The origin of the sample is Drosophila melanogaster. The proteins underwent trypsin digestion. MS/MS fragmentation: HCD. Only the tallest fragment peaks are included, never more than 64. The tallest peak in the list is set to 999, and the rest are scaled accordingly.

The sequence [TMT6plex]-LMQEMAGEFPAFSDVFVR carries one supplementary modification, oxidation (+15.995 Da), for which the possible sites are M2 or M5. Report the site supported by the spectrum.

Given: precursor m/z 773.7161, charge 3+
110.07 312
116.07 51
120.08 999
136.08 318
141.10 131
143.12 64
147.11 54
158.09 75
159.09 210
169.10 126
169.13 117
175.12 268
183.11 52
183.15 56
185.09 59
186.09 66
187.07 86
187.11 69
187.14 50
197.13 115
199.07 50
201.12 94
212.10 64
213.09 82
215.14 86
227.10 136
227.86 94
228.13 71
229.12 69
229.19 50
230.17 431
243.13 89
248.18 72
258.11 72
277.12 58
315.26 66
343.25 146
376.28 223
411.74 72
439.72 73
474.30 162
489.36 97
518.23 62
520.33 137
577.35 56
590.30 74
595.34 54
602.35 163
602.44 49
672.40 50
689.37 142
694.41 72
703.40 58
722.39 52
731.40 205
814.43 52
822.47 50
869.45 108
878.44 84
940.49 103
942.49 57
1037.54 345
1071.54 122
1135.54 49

What is seen for b2 at 474.30, b3 at 602.35 and b4 at 731.40 fits M5 and does not fit M2. The location is M5: [TMT6plex]-LMQEM[Oxidation]AGEFPAFSDVFVR.

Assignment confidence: confident
What each peak is: 120.08 = imm F, 158.09 = y1-17, 175.12 = y1, 230.17 = intact tag, 258.11 = internal-AGE, 315.26 = a1, 343.25 = b1, 474.30 = b2, 518.23 = internal-PAFSD, 520.33 = y4, 602.35 = b3, 703.40 = a4, 722.39 = y6, 731.40 = b4, 814.43 = b5-64, 869.45 = y7, 878.44 = b5, 940.49 = y8, 942.49 = b7-64, 1037.54 = y9, 1071.54 = b8-64, 1135.54 = b8